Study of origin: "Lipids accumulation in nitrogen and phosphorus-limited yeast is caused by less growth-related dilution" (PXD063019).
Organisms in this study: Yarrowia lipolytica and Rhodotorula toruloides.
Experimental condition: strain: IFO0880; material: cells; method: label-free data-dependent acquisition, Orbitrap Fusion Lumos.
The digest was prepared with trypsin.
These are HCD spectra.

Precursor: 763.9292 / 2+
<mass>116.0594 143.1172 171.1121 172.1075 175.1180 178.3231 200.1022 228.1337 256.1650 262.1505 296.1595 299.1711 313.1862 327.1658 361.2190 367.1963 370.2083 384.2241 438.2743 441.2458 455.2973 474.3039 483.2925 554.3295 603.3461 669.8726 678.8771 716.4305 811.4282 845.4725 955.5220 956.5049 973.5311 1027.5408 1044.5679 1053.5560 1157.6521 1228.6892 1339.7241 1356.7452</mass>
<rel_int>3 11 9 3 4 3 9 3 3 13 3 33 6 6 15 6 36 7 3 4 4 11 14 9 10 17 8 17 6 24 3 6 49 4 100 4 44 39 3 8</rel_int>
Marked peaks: 175.12 y1 +R, 262.15 y2 +S, 361.22 y3 +V, 474.30 y4 +I, 603.35 y5 +E, 716.43 y6 +L, 845.47 y7 +E, 973.53 y8 +Q, 1044.57 y9 +A, 1157.65 y10 +L, 1228.69 y11 +A, 1356.75 y12 +Q, 678.88 y12^2, 171.11 b2 +AV, 299.17 b3 +Q, 370.21 b4 +A, 483.29 b5 +L, 554.33 b6 +A, 811.43 b8 +QE, 1053.56 b10 +LE, 955.52 y8-18, 956.50 y8-17, 1027.54 y9-17, 1339.72 y12-17, 669.87 y12-18^2, 143.12 a2, 455.30 a5, 172.11 int. QA-28, 200.10 int. QA, 228.13 int. VQ, 256.17 int. ALA, 313.19 int. QAL, 384.22 int. QALA
Top candidate: AVQALAQELEIVSR (0.99)
PTMs: none
Calculated monoisotopic mass: 1525.8464 Da
Bonds covered: 12 of 13
Residues whose order the peaks leave open: A1-V2